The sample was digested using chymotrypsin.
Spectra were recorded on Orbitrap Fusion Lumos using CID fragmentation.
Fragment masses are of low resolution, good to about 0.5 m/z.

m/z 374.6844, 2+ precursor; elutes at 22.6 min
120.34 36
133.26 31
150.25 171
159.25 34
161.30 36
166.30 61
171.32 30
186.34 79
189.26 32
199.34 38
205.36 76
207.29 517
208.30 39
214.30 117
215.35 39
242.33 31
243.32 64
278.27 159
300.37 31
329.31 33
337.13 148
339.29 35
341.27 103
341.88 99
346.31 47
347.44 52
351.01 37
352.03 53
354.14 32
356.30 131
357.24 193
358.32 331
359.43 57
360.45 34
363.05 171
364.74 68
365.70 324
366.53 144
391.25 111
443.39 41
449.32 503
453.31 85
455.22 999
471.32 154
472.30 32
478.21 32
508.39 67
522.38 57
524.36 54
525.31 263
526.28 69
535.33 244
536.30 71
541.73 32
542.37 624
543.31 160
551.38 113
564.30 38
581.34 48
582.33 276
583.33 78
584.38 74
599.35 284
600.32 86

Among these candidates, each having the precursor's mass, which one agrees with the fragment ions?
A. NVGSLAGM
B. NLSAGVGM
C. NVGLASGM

A, that is, NVGSLAGM. The counts of b and y ions that match are 11 for A, 6 for B and 9 for C.

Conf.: very high, 99%
Fragment annotation: 150.25 -> y1, 207.29 -> y2, 214.30 -> b2, 243.32 -> a3, 278.27 -> y3, 341.27 -> b4-NH3, 358.32 -> b4, 359.43 -> b4 isotope, 365.70 -> parent-H2O^2, 391.25 -> y4, 453.31 -> b5-H2O, 471.32 -> b5, 472.30 -> b5 isotope, 524.36 -> b6-H2O, 525.31 -> b6-NH3, 526.28 -> b6-NH3 isotope, 535.33 -> y6, 536.30 -> y6 isotope, 542.37 -> b6, 543.31 -> b6 isotope, 581.34 -> b7-H2O, 582.33 -> b7-NH3, 583.33 -> b7-NH3 isotope, 599.35 -> b7, 600.32 -> b7 isotope